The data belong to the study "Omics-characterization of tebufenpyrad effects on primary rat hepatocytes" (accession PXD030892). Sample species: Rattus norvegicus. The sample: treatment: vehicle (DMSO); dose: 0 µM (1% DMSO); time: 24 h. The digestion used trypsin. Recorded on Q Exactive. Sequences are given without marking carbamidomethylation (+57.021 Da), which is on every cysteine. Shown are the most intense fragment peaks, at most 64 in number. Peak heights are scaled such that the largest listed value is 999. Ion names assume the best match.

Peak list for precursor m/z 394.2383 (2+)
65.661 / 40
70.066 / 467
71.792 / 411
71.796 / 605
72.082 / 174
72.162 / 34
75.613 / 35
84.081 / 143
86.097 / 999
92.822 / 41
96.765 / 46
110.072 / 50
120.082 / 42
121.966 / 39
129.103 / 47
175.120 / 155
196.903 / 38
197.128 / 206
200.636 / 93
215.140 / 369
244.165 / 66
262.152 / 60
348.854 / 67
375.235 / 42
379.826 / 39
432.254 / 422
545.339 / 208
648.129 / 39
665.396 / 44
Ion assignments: 175.12 y1 +R, 262.15 y2 +S, 375.24 y3 +I, 432.25 y4 +G, 545.34 y5 +L, 215.14 a2, 86.10 Imm-L/I
Sequences that fit:
1) EILGISR, 99%
PTMs: none
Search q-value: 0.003